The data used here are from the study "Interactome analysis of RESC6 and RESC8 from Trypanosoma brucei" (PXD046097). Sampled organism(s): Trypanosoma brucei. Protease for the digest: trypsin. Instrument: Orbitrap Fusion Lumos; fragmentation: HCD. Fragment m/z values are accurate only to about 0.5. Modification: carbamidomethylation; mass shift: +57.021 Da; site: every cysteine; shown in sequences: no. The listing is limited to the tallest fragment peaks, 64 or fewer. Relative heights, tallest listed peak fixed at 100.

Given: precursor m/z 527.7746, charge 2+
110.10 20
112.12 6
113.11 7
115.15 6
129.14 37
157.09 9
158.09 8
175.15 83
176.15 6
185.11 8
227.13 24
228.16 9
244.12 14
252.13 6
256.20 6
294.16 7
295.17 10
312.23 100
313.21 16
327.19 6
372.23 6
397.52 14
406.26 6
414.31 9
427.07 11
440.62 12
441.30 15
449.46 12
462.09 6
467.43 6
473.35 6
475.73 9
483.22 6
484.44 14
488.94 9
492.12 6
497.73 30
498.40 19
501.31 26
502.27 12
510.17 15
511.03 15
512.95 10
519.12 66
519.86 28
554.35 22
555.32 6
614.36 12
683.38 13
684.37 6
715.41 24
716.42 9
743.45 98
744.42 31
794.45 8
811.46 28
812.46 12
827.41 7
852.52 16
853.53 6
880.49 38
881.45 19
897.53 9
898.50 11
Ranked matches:
  SRQELEHR - almost certain, 99%
Explained intensity: 66%; Species: Trypanosoma brucei; Neutral mass: 1053.535 Da
Fragment assignments:
y1 175.15
y2 312.23
y3 441.30
y4 554.35
y5 683.38
y6 811.46
y6^2+ 406.26
y7^2+ 484.44
b2 244.12
b3 372.23
b4 501.31
b5 614.36
b6 743.45
b7 880.49
y1-18 157.09
y2-18 294.16
y2-17 295.17
y6-17 794.45
b2-17 227.13
b4-18 483.22
a4 473.35
a6 715.41
a7 852.52
precursor-18^2+ 519.12
imm H 110.10
y4 isotope 555.32
y5 isotope 684.37
b6 isotope 744.42
y6 isotope 812.46
b7 isotope 881.45